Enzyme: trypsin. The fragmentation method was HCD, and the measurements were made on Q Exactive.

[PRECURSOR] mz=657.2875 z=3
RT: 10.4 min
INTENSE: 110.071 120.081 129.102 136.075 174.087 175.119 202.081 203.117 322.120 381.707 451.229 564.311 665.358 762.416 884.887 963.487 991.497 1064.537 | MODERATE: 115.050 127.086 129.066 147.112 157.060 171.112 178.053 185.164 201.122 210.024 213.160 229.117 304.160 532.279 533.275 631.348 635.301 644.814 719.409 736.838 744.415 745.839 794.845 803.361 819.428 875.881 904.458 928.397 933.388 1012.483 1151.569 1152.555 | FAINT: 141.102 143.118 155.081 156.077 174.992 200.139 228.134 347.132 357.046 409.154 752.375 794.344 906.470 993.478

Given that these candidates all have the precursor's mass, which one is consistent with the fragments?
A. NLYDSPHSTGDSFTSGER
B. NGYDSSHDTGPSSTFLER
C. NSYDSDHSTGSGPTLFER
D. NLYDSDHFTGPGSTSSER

Select C (NSYDSDHSTGSGPTLFER).

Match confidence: near certain, 99%
Fragment assignments:
- 175.119: y1
- 304.160: y2
- 451.229: y3
- 564.311: y4
- 665.358: y5
- 762.416: y6
- 381.707: y6(2+)
- 819.428: y7
- 906.470: y8
- 963.487: y9
- 1064.537: y10
- 1151.569: y11
- 644.814: y12(2+)
- 745.839: y14(2+)
- 803.361: y15(2+)
- 884.887: y16(2+)
- 928.397: y17(2+)
- 202.081: b2
- 744.415: y6-18
- 736.838: y14-18(2+)
- 794.344: y15-18(2+)
- 794.845: y15-17(2+)
- 875.881: y16-18(2+)
- 347.132: b3-18
- 174.087: a2
- 127.086: internal GP-28
- 155.081: internal GP
- 110.071: imm. H
- 120.081: imm. F
- 136.075: imm. Y